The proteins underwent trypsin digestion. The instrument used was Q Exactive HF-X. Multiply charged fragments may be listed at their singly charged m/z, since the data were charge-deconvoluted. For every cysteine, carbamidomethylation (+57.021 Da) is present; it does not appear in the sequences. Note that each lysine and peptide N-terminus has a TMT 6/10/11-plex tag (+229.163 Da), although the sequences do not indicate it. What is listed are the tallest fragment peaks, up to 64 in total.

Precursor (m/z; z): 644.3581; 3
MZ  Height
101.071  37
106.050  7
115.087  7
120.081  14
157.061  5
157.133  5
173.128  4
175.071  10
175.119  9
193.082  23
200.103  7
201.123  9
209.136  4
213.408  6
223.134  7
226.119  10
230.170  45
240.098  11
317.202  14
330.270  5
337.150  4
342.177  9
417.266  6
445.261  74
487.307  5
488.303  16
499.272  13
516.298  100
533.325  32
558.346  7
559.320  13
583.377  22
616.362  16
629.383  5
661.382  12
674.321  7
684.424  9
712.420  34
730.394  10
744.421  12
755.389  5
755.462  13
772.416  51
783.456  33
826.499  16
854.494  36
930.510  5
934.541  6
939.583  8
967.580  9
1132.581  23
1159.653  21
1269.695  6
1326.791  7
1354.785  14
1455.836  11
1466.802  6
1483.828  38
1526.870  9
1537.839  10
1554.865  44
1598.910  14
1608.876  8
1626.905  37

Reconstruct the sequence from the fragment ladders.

Precursor: m/z 644.3581; charge: 3+; neutral mass: 1930.052 Da.

y-ion ladder, read starting at the C-terminus, from H2O plus a proton (19.018):
y1 106.050: +87.032 = S
y2 193.082: +87.032 = S
y ion 934.541: +741.459 = a stretch of undetermined residues
y ion 1159.653: +225.112 = a gap that fits P + Q (order open)
Step from the last y ion to MH+: 771.41 = a stretch of undetermined residues

b ions in order from the N-terminus, measured from a proton (1.007):
b1 317.202: +316.195 = S with the terminal +229.16
b2 445.261: +128.059 = Q
b3 516.298: +71.037 = A
b5 772.416: +256.118 = perhaps Q + Q
b ion 1354.785: +582.369 = a stretch of undetermined residues
b ion 1483.828: +129.043 = E
b ion 1554.865: +71.037 = A

Joining the ladders at b 1354.785 and y 934.541: 357.26 = K(+229.16)
Joining the ladders at b 1554.865 and y 193.082: 184.12 = a gap that fits A + L/I (order open)

Combined: SQA<256.118><225.112>KEA<184.12>SS. These steps give only the mass of each gap.

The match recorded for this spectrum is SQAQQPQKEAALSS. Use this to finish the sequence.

Gap 256.118 -> QQ (256.117)
Gap 225.112 -> PQ (225.111)
Gap 184.12 -> AL (184.121)
The whole peptide comes to 1930.053 Da, against 1930.052 measured.

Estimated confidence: 99%
Peak labels:
101.071  Imm-Q
106.050  y1
173.128  int. LS-CO
175.071  y2-H2O
193.082  y2
200.103  int. QA
201.123  int. LS
226.119  int. QP
230.170  tag ion
317.202  b1
417.266  a2
445.261  b2
487.307  int. KE
488.303  a3
499.272  b3-NH3
516.298  b3
558.346  int. KEA
583.377  int. PQK
629.383  int. KEAA
712.420  int. PQKE
744.421  a5
755.389  b5-NH3
772.416  b5
783.456  int. PQKEA
854.494  int. PQKEAA
934.541  y7
1159.653  y9
1269.695  y10-H2O
1326.791  a8
1354.785  b8
1455.836  a9
1466.802  b9-NH3
1483.828  b9
1526.870  a10
1537.839  b10-NH3
1554.865  b10
1608.876  b11-NH3